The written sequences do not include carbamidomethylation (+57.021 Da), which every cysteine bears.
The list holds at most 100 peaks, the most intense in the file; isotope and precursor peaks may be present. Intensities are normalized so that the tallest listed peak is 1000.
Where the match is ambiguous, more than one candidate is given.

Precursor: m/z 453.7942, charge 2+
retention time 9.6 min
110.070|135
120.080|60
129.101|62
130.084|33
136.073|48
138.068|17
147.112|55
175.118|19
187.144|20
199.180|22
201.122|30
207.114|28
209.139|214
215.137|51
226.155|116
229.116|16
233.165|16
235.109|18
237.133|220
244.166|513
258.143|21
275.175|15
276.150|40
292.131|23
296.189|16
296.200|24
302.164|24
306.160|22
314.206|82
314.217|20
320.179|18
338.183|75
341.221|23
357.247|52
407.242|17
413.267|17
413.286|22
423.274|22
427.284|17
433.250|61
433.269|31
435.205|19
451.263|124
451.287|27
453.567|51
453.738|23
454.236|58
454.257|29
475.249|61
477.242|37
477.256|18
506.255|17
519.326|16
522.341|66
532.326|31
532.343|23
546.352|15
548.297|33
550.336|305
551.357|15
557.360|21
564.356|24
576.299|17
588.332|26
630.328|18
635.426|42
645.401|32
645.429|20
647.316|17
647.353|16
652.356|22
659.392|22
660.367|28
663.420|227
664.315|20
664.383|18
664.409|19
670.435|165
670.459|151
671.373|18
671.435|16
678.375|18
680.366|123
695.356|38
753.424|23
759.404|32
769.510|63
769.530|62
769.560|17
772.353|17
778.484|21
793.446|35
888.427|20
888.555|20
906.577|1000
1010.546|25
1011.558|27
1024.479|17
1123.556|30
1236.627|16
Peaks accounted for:
906.58 → p
244.17 → y2
550.34 → b5
663.42 → b6
237.13 → b2
209.14 → a2
670.46 → y6
110.07 → Imm-H
451.26 → b4
226.16 → y2-H2O
314.21 → int VTL
338.18 → b3
522.34 → a5
769.51 → y7
129.10 → y1-H2O
433.25 → b4-H2O
147.11 → y1
357.25 → y3
215.14 → int TL
130.08 → y1-NH3
645.40 → b6-H2O
532.33 → b5-H2O
201.12 → int VT
187.14 → int TL-CO
Leading candidate: HVTLVLPK (confident)
PTMs: none
Calculated monoisotopic mass: 905.5698 Da
Error: +4.4 ppm
Intensity explained: 64%
Source protein: Transthyretin-like family protein (A0A0K0DSX1)
Residues the ladder does not order: none

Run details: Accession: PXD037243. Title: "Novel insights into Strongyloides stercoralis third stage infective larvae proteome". The sample derives from Strongyloides stercoralis. The sample: material: infective third-stage larvae (iL3); time: 3 days agar plate culture; extract: RapiGest SF in TEAB lysate, tryptic digest. Cleaved with trypsin. Spectra from TripleTOF 5600.